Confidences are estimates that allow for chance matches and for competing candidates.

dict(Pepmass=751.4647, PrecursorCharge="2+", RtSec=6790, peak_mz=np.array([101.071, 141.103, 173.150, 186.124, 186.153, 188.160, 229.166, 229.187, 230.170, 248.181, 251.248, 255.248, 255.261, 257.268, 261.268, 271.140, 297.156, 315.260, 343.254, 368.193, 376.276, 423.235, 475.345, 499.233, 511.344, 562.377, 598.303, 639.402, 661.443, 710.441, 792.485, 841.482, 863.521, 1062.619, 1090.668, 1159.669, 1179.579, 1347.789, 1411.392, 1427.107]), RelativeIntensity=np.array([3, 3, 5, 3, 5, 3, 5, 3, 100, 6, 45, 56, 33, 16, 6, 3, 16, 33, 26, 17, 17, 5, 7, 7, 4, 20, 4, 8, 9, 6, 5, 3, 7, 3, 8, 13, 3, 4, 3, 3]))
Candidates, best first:
#1 [+229.1629]-LPAQAMVSVK[+229.1629]: 0.99
PTMs: a TMT 6/10/11-plex tag on the N-terminus and a TMT 6/10/11-plex tag on K10; Calculated monoisotopic mass: 1500.9104 Da; Backbone bonds with an ion: 9 of 9; From protein: Kynurenine 3-monooxygenase (KMO, A0A3Q2CHD3); Residues: 283-292; Observed mass: 1500.915 Da; Order not fixed by the main ion series: none
Ion assignments: tag ion at 230.170, a1 at 315.260, b1 at 343.254, y3 at 562.377, PAQA internal at 368.193, y1 at 376.276, PAQ internal at 297.156, y9 at 1159.669, y4 at 661.443, b4 at 639.402, y2 at 475.345, PAQAM internal at 499.233, y6 at 863.521, b5 at 710.441, y5 at 792.485, PAQAMV internal at 598.303, b3 at 511.344, b6 at 841.482, y8 at 1062.619, immonium Q at 101.071, AQA internal at 271.140

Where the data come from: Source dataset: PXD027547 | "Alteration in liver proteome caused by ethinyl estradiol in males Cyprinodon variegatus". Organism: Cyprinodon variegatus. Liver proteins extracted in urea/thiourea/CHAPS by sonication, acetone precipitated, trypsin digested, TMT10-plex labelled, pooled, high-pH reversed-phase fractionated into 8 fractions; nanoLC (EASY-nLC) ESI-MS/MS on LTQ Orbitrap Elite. Protease for the digest: trypsin. The spectra were recorded on LTQ Orbitrap Elite.